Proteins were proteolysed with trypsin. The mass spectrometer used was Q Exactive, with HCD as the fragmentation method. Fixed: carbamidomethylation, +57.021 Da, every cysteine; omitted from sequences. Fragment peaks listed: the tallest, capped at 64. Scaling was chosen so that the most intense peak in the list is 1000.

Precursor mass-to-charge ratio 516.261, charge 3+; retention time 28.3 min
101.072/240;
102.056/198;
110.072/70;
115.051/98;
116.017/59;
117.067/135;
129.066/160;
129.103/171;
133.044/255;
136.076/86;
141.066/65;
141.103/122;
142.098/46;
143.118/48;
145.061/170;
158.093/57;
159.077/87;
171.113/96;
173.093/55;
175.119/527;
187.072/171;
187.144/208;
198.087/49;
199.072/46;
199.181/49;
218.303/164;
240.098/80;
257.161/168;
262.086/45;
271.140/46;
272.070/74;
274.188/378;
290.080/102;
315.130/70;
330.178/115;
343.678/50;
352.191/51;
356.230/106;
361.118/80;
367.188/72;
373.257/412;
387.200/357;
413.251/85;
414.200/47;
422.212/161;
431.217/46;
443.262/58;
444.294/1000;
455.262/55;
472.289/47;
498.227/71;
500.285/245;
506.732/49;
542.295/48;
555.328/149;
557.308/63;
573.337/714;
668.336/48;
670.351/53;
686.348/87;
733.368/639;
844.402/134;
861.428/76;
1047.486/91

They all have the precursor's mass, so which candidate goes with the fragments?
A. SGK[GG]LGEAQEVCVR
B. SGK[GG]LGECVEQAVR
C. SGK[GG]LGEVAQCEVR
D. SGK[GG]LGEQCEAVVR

The answer is D. b and y ions that find a matching peak: 11 for A, 11 for B, 11 for C and 16 for D.

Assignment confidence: 99%
Fragment matches:
444.294 y4
573.337 y5
733.368 y6
175.119 y1
373.257 y3
274.188 y2
387.200 b3
133.044 immonium C(cam)
500.285 b4
101.072 immonium Q
102.056 immonium E
187.072 internal-GE
145.061 b2
257.161 y2-NH3
422.212 y7-H2O(2+)
555.328 y5-H2O
117.067 a2
844.402 y7-NH3
356.230 y3-NH3
290.080 internal-CE
171.113 internal-LG
1047.486 y9
686.348 b6
159.077 internal-GE-CO
413.251 internal-GK[GG]L
361.118 internal-CEA
861.428 y7
272.070 internal-CE-H2O
367.188 y6(2+)
315.130 internal-GEQ
557.308 b5
158.093 y1-NH3
343.678 b6(2+)
143.118 internal-LG-CO
542.295 internal-K[GG]LGE
668.336 b6-H2O
472.289 a4
431.217 y7(2+)
262.086 internal-CE-CO